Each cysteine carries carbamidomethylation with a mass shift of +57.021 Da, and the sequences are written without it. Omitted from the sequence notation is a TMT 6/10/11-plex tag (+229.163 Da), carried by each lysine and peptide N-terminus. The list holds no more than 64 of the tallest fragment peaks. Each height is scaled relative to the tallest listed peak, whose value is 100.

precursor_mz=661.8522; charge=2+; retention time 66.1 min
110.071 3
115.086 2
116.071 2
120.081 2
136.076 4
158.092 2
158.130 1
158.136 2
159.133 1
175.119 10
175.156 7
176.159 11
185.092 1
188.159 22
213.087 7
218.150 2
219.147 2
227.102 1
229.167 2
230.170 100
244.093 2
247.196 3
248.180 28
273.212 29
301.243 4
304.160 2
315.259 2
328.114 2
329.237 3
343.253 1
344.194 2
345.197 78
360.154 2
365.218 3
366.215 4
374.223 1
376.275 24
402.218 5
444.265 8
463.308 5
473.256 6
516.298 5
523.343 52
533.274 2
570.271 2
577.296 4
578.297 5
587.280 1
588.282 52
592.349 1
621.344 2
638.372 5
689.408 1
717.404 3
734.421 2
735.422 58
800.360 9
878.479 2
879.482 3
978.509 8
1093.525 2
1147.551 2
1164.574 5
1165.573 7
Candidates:
1) N(deam)GADPDFK, probability 99%
Matched intensity: 66% | Species: Homo sapiens | Order taken from the database: none
Assignments:
y1	376.275
y2	523.343
y3	638.372
y4	735.422
y7	978.509
b1	345.197
b2	402.218
b3	473.256
b4	588.282
b6	800.360
y3-NH3	621.344
b4-H2O	570.271
a2	374.223
int. DP-CO	185.092
int. DP	213.087
int. GAD	244.093
int. DPD	328.114
int. PDF	360.154
imm F	120.081
intact tag	230.170

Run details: Material from Homo sapiens was analysed. Sample conditions: strain: KKU-213; material: biliary tract cancer cells; extract: whole proteome. The digesting enzyme was trypsin. Acquisition was done on Q Exactive.